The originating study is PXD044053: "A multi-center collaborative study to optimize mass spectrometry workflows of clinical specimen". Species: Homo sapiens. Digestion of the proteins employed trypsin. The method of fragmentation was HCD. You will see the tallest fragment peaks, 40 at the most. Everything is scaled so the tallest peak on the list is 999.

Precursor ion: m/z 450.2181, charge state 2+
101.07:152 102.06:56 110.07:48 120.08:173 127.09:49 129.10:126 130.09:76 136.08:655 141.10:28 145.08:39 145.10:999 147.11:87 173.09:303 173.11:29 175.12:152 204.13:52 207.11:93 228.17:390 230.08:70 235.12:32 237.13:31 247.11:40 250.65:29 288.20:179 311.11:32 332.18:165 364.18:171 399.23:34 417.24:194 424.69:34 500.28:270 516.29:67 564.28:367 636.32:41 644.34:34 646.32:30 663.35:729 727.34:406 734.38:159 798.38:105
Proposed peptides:
1. TAYM[+15.9949]ELR: 0.99
PTMs: oxidation on M4
Theoretical neutral mass: 898.4219 Da
Precursor mass error: -0.2 ppm
Intensity explained: 74%
Cleavages seen: 6 of 6
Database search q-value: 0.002
Protein match: Immunoglobulin heavy variable 1-18 (IGHV1-18, A0A0C4DH31)
Residues: 97-103
Protein's organism: Homo sapiens
Specificity: one end was not made by the enzyme
Stretches of unproven order: none
What each peak is:
101.07 152 ?
102.06 56 imm(E)
110.07 48 ?
120.08 173 ?
127.09 49 ?
129.10 126 ?
130.09 76 ?
136.08 655 imm(Y)
141.10 28 ?
145.08 39 ?
145.10 999 a2
147.11 87 ?
173.09 303 b2
173.11 29 ?
175.12 152 y1
204.13 52 ?
207.11 93 ?
228.17 390 ?
230.08 70 ?
235.12 32 ?
237.13 31 ?
247.11 40 ?
250.65 29 ?
288.20 179 y2
311.11 32 int(YM[+15.9949])
332.18 165 y5-CH4SO++
364.18 171 y5++
399.23 34 y3-H2O
417.24 194 y3
424.69 34 ?
500.28 270 y4-CH4SO
516.29 67 ?
564.28 367 y4
636.32 41 ?
644.34 34 ?
646.32 30 ?
663.35 729 y5-CH4SO
727.34 406 y5
734.38 159 y6-CH4SO
798.38 105 y6